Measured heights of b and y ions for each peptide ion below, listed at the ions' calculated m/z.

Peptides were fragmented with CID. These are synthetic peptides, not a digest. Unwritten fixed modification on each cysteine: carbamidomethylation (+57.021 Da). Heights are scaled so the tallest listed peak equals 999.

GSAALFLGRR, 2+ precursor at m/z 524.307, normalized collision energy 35
175.119	762	y1
216.098	158	b3
287.135	394	b4
324.701	289	y5²⁺
331.220	79	y2
381.243	210	y6²⁺
388.242	421	y3
400.219	158	b5
416.761	315	y7²⁺
437.251	158	b9²⁺
452.280	263	y8²⁺
495.796	526	y9²⁺
501.326	473	y4
547.287	158	b6
648.394	342	y5
660.372	184	b7
717.393	26	b8
761.478	158	y6
832.515	79	y7
873.494	999	b9

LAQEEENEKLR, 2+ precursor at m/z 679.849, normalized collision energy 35
288.203	210	y2
313.187	131	b3
394.717	26	y6²⁺
416.298	421	y3
442.230	131	b4
459.238	53	y7²⁺
523.759	53	y8²⁺
545.341	184	y4
571.272	289	b5
587.789	526	y9²⁺
592.793	26	b10²⁺
623.307	815	y10²⁺
659.383	500	y5
700.315	53	b6
788.426	710	y6
814.358	53	b7
917.469	999	y7
943.400	131	b8
1046.511	894	y8
1071.495	53	b9
1174.570	158	y9
1184.579	210	b10

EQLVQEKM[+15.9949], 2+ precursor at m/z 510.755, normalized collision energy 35
166.053	90	y1
258.108	70	b2
294.148	160	y2
325.663	100	y5²⁺
371.193	40	b3
382.205	50	y6²⁺
423.191	360	y3
428.232	30	b7²⁺
446.234	10	y7²⁺
470.261	90	b4
551.249	999	y4
598.320	20	b5
650.318	300	y5
727.362	40	b6
763.402	200	y6
855.457	60	b7

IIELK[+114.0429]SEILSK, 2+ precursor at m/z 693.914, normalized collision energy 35
227.175	160	b2
234.145	150	y2
338.697	20	y6²⁺
347.229	260	y3
356.218	260	b3
459.766	80	y7²⁺
460.313	230	y4
469.302	100	b4
516.308	190	y8²⁺
580.830	500	y9²⁺
589.356	140	y5
620.861	20	b10²⁺
637.372	809	y10²⁺
676.388	999	y6
711.440	240	b5
798.472	80	b6
918.525	559	y7
927.515	130	b7
1031.609	420	y8
1040.599	240	b8
1153.683	270	b9
1160.652	659	y9
1240.715	120	b10

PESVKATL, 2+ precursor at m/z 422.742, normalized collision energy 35
132.102	50	y1
227.103	380	b2
233.150	90	y2
304.187	50	y3
314.135	90	b3
357.195	200	b7²⁺
413.203	999	b4
432.282	60	y4
531.350	70	y5
541.298	80	b5
612.335	60	b6
618.382	899	y6
713.383	100	b7
747.425	180	y7

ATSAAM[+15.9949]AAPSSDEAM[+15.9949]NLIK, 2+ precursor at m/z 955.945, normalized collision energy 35
487.324	10	y4
549.234	20	b6
620.271	40	b7
634.359	10	y5
691.308	130	b8
705.396	10	y6
755.350	10	y14²⁺
790.868	20	y15²⁺
826.387	40	y16²⁺
834.439	10	y7
869.903	30	y17²⁺
1036.498	20	y9
1123.530	20	y10
1220.583	999	y11
1291.620	160	y12
1362.657	80	y13
1509.692	40	y14
1651.767	20	y16
1764.778	10	b18

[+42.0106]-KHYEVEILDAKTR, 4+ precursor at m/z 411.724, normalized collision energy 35
175.119	20	y1
200.764	10	b4³⁺
202.634	30	y3²⁺
238.153	999	y4²⁺
276.167	220	y2
295.666	30	y5²⁺
300.642	50	b4²⁺
308.172	10	b2
348.873	20	y9³⁺
350.177	40	b5²⁺
352.208	60	y6²⁺
391.887	20	y10³⁺
404.262	40	y3
446.242	30	y11³⁺
456.910	30	b11³⁺
471.235	130	b3
473.272	130	y8²⁺
475.299	30	y4
491.928	30	y12³⁺
522.806	150	y9²⁺
527.782	30	b8²⁺
585.295	819	b9²⁺
587.327	20	y10²⁺
590.326	50	y5
600.278	30	b4
699.346	40	b5
703.410	20	y6
828.389	20	b6
941.473	10	b7

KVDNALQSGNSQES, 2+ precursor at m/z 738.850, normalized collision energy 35
235.092	20	y2
343.198	50	b3
363.151	30	y3
450.183	60	y4
457.241	30	b4
514.262	10	b10²⁺
528.278	120	b5
557.778	30	b11²⁺
564.226	40	y5
621.247	210	y6
641.362	460	b6
686.329	999	b13²⁺
708.279	539	y7
769.420	689	b7
836.338	400	y8
856.452	220	b8
913.474	60	b9
949.422	180	y9
1020.459	70	y10
1027.517	190	b10
1114.549	90	b11
1134.502	40	y11
1242.607	170	b12
1249.529	40	y12

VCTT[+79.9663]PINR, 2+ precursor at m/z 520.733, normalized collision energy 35
175.119	30	y1
260.106	300	b2
289.162	70	y2
340.660	10	y5²⁺
361.154	40	b3
391.184	30	y6²⁺
402.246	20	y3
471.199	999	y7²⁺
499.299	470	y4
542.168	10	b4
639.221	10	b5
680.313	60	y5
752.305	20	b6
781.360	669	y6
866.348	20	b7
941.391	10	y7

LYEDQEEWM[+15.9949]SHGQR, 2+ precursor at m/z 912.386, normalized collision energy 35
277.155	62	b2
303.178	62	y2
360.199	515	y3
406.197	51	b3
459.206	21	y7²⁺
497.258	371	y4
521.224	155	b4
523.727	31	y8²⁺
584.290	999	y5
588.249	10	y9²⁺
649.283	144	b5
652.278	433	y10²⁺
709.791	659	y11²⁺
731.325	577	y6
732.790	237	b11²⁺
761.301	93	b12²⁺
774.313	752	y12²⁺
778.325	206	b6
825.330	41	b13²⁺
855.844	185	y13²⁺
917.405	93	y7
1046.447	752	y8
1093.447	175	b8
1175.490	484	y9
1240.483	216	b9
1303.548	196	y10
1327.515	72	b10
1418.575	124	y11
1464.574	340	b11
1521.595	72	b12
1547.618	51	y12
1649.654	134	b13

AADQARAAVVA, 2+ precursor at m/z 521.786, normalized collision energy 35
189.123	90	y2
288.192	20	y3
378.193	30	b8²⁺
427.728	350	b9²⁺
450.749	20	y9²⁺
457.204	20	b5
477.262	999	b10²⁺
486.267	30	y10²⁺
586.367	20	y6
613.305	30	b6
657.404	10	y7
684.342	20	b7
755.379	90	b8
854.448	460	b9

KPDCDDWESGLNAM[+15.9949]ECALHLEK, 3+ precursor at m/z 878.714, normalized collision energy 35
276.155	71	y2
341.182	143	b3
389.239	250	y3
435.729	36	y7²⁺
500.250	107	y8²⁺
501.213	71	b4
526.298	500	y4
567.214	71	b9²⁺
573.768	143	y9²⁺
595.725	71	b10²⁺
609.286	285	y10²⁺
616.240	214	b5
639.382	250	y5
652.267	143	b11²⁺
666.308	250	y11²⁺
709.288	107	b12²⁺
710.420	214	y6
722.850	214	y12²⁺
731.266	250	b6
744.807	357	b13²⁺
751.361	250	y13²⁺
794.877	392	y14²⁺
818.324	107	b14²⁺
859.398	214	y15²⁺
870.450	999	y7
917.346	214	b7
952.438	250	y16²⁺
962.861	143	b16²⁺
998.380	143	b17²⁺
999.493	464	y8
1009.951	143	y17²⁺
1046.388	392	b8
1067.464	107	y18²⁺
1123.451	464	b19²⁺
1133.420	285	b9
1146.528	392	y9
1147.480	820	y19²⁺
1179.993	321	b20²⁺
1190.442	214	b10
1204.993	178	y20²⁺
1217.565	214	y10
1244.514	464	b21²⁺
1253.520	392	y21²⁺
1303.526	214	b11
1331.608	214	y11
1417.569	143	b12
1488.606	71	b13
1501.714	36	y13